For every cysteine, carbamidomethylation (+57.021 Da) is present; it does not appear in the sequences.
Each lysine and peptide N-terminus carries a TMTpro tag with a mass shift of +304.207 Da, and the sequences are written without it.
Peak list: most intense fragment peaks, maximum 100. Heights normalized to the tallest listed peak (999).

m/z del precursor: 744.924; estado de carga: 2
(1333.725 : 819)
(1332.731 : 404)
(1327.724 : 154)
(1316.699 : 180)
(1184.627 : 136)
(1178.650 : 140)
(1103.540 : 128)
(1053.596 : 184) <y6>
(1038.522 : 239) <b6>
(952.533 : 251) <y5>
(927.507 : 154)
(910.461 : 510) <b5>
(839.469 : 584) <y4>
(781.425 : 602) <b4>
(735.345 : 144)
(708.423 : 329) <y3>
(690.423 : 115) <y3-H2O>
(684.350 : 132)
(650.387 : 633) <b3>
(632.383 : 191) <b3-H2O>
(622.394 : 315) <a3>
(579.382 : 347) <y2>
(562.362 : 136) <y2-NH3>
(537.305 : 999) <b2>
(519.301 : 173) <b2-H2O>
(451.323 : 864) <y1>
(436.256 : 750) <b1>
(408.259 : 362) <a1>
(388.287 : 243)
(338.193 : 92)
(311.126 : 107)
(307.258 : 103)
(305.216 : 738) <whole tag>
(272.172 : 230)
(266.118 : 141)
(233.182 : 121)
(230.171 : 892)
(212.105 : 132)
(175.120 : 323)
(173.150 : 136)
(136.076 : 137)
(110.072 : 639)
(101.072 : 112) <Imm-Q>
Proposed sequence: MTIMEQK (0.99)
Modified residues: only the fixed ones
Calculated monoisotopic mass: 1487.8337 Da
Share of listed intensity explained: 60%
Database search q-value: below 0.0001
Source protein: ATP-binding cassette sub-family D member 3 (Abcd3, P55096)

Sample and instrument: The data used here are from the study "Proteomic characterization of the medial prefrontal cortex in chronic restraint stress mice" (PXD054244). The material is from Mus musculus. Sample details: material: medial prefrontal cortex. The peptides come from proteins digested with trypsin. Acquisition was done on Orbitrap Fusion Lumos.